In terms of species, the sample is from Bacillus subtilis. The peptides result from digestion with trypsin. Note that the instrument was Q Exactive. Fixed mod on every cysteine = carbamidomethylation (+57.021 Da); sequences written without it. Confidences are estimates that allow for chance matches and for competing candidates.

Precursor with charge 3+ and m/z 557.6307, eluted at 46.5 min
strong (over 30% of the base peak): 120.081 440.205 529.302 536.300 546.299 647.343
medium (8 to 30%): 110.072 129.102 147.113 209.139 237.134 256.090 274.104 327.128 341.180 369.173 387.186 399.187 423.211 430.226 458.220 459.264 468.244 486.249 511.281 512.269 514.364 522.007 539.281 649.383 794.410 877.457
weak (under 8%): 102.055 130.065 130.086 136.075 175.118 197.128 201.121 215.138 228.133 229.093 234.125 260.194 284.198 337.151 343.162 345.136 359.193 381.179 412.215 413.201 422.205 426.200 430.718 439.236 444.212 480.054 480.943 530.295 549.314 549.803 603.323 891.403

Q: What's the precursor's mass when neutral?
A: Applying (m/z − 1.00728) × 3 yields 1669.870 Da.

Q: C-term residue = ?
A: R = arginine.

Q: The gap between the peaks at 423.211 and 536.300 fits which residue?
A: The observed gap, 113.089, agrees with the residue mass of leucine or isoleucine (L/I), 113.084.

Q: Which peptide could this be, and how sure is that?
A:
1) HVWLLNNFTSGNIR: very strong

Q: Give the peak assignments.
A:
imm H: 110.072
imm F: 120.081
y1: 175.118
a2: 209.139
LN internal: 228.133
NN internal: 229.093
b2: 237.134
b3: 423.211
b7-H2O++: 430.226
b7-NH3++: 430.718
b7++: 439.236
y4: 459.264
b4: 536.300
y5: 546.299
y6: 647.343
b5: 649.383
y7: 794.410
b7: 877.457

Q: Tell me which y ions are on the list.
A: y1, y4, y5, y6 and y7.

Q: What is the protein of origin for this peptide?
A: Putative phage-related protein YobO (yobO, O34433), residues 296 to 309.